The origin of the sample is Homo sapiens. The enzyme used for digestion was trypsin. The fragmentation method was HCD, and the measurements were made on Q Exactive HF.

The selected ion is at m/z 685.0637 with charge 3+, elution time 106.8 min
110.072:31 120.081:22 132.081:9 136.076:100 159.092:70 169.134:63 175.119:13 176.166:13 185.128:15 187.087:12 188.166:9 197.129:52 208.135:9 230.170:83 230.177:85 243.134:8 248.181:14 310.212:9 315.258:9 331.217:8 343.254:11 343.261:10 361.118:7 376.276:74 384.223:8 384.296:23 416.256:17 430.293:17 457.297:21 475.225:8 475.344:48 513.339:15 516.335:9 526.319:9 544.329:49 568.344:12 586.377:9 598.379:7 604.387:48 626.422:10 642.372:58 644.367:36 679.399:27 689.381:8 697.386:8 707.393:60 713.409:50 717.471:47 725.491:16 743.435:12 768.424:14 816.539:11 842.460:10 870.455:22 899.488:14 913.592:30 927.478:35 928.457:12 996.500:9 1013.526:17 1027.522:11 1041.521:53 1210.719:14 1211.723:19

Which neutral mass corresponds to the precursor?
2052.169 Da, where the mass equals 3 times (m/z − 1.00728).

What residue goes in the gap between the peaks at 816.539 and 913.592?
The spacing of 97.053 matches proline (P), whose residue mass is 97.053.

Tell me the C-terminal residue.
K, lysine.

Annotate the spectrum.
376.276,y1 +K(+229.16)
475.344,y2 +V
604.387,y3 +E
717.471,y4 +I
816.539,y5 +V
913.592,y6 +P
343.254,b1 +(+229.16)-L
457.297,b2 +N
544.329,b3 +S
707.393,b4 +Y
870.455,b5 +Y
927.478,b6 +G
1041.521,b7 +N
586.377,y3-H2O
526.319,b3-H2O
689.381,b4-H2O
315.258,a1
516.335,a3
679.399,a4
842.460,a5
899.488,a6
1013.526,a7
169.134,internal-VP-CO
197.129,internal-VP
243.134,internal-IE
310.212,internal-PVI
136.076,immonium Y
230.170,tag ion

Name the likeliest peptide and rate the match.
(+229.16)-LNSYYGNVPVIEVK(+229.16) - firm, 99%

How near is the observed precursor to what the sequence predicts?
theoretical_mz=685.0627; error=+1.5 ppm.

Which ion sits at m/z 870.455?
m/z 870.455, ion b5, the first 5 residues (LNSYY), charge 1+.

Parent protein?
Putative pre-mRNA-splicing factor ATP-dependent RNA helicase DHX32 (DHX32, Q7L7V1), residues 225 to 238.

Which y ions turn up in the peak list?
y1, y2, y3, y4, y5 and y6.